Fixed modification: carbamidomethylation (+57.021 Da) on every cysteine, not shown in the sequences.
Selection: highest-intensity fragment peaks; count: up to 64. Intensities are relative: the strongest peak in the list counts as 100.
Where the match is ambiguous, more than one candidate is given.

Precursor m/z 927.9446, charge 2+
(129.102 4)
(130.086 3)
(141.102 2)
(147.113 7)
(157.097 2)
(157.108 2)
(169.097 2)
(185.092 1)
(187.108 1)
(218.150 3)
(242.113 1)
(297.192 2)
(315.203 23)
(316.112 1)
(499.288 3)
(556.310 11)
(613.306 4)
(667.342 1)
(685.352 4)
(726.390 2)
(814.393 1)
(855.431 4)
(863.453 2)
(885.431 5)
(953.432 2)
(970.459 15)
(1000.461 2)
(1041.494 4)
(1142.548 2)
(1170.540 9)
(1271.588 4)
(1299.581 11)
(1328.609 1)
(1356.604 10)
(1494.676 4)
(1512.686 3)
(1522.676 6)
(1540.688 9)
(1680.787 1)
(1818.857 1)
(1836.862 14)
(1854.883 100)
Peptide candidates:
1. RQQAELEDAEEGPSPAK (secure, 99%)
Modified residues: none
Molecular formula: C76H123N23O31
Calculated monoisotopic mass: 1853.8755 Da
Error: -0.5 ppm
Matched intensity: 91%
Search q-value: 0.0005
Neutral mass: 1853.875 Da
Interpreted peaks:
ion	m/z
y1-H2O	129.102
y1-NH3	130.086
internal-PA-CO	141.102
y1	147.113
internal-PS-CO	157.097
internal-PA	169.097
internal-PS	185.092
y2	218.150
internal-GPS	242.113
y3-H2O	297.192
y3	315.203
internal-EDA	316.112
y5	499.288
y6	556.310
b5	613.306
y7-H2O	667.342
y7	685.352
b6	726.390
y8	814.393
b7	855.431
y9	885.431
b8-NH3	953.432
b8	970.459
y10	1000.461
b9	1041.494
a10	1142.548
b10	1170.540
a11	1271.588
b11	1299.581
a12	1328.609
b12	1356.604
a14	1512.686
b14-H2O	1522.676
b14	1540.688
prec	1854.883

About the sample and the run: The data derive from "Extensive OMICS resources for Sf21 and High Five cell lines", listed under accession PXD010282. The study's record names Spodoptera frugiperda and Trichoplusia ni. Recorded for this sample: strain: Sf21; material: cells; extract: tryptic peptides, high pH reversed-phase prefractionated; method: MaxQuant Andromeda peak list, HCD FTMS. Proteolysis: trypsin. These are deconvoluted peaks, so an ion of higher charge, the precursor included, can appear at its 1+ m/z.